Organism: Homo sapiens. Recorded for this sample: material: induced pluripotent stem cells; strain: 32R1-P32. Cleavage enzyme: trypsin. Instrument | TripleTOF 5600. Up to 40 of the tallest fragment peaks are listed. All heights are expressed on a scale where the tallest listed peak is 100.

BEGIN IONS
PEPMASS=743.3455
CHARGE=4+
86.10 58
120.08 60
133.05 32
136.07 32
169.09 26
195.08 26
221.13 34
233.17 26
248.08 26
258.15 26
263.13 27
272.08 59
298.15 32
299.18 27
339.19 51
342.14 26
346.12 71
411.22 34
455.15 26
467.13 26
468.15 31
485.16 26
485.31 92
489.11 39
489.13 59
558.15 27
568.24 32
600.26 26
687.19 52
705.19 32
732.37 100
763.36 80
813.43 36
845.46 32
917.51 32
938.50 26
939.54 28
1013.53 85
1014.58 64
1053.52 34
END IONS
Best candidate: (pyro)-QC(cam)GC(cam)SEVYLDC(cam)LQTFLPALSC(cam)PLQK, possible, 60%; something unlisted, possible, 40%
Annotated peaks: Imm-L/I (86.10); Imm-F (120.08); Imm-Y (136.07); y4 (485.31); b4 (489.11); b5-H2O (558.15); b6-H2O (687.19); b6 (705.19); y6 (732.37); y7 (845.46); y9 (1013.53)